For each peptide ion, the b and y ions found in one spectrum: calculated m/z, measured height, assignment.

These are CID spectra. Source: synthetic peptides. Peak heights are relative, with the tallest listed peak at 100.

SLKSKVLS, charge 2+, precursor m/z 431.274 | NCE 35
201.123 35 b2
219.134 22 y2
318.202 2 y3
322.211 39 b6++
329.218 12 b3
331.216 83 y6++
378.753 100 b7++
387.758 28 y7++
416.250 12 b4
446.297 6 y4
533.329 59 y5
544.345 15 b5
643.414 41 b6
661.424 77 y6
756.498 11 b7
774.508 4 y7

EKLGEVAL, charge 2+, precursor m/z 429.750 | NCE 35
132.102 72 y1
203.139 100 y2
258.145 3 b2
302.207 75 y3
328.684 3 b6++
364.203 34 b7++
365.229 9 y7++
371.229 9 b3
488.271 25 y5
557.293 9 b5
601.356 75 y6
656.361 16 b6
727.398 50 b7

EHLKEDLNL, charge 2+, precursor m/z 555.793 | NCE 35
246.145 20 y2
267.109 20 b2
359.229 7 y3
380.193 27 b3
422.742 7 y7++
433.224 13 b7++
490.246 100 b8++
491.272 73 y8++
731.393 40 y6
844.477 53 y7
865.441 27 b7

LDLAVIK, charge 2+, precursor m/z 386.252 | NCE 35
147.113 5 y1
229.118 44 b2
260.197 6 y2
342.202 6 b3
359.265 8 y3
413.239 2 b4
430.302 18 y4
512.308 4 b5
543.386 100 y5
625.392 3 b6
658.413 32 y6

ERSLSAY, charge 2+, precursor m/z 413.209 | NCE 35
182.081 100 y1
253.118 23 y2
286.151 3 b2
322.672 5 b6++
340.150 10 y3
348.687 1 y6++
373.183 2 b3
486.267 11 b4
540.266 3 y5
573.299 16 b5
644.336 89 b6
696.367 1 y6

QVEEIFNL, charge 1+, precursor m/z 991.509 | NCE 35
357.177 9 b3
393.213 7 y3
486.219 35 b4
506.297 5 y4
599.304 80 b5
635.340 10 y5
746.372 100 b6
764.383 20 y6
860.415 86 b7
863.451 9 y7

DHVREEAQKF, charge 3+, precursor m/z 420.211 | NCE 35
166.086 24 y1
253.093 38 b2
254.635 7 b4++
294.181 5 y2
319.156 3 b5++
352.162 7 b3
376.185 11 y6++
383.678 13 b6++
454.235 19 y7++
483.225 25 b8++
493.277 5 y4
503.769 100 y8++
508.263 2 b4
547.273 26 b9++
572.299 2 y9++
622.320 1 y5
766.348 2 b6
837.385 4 b7
965.444 9 b8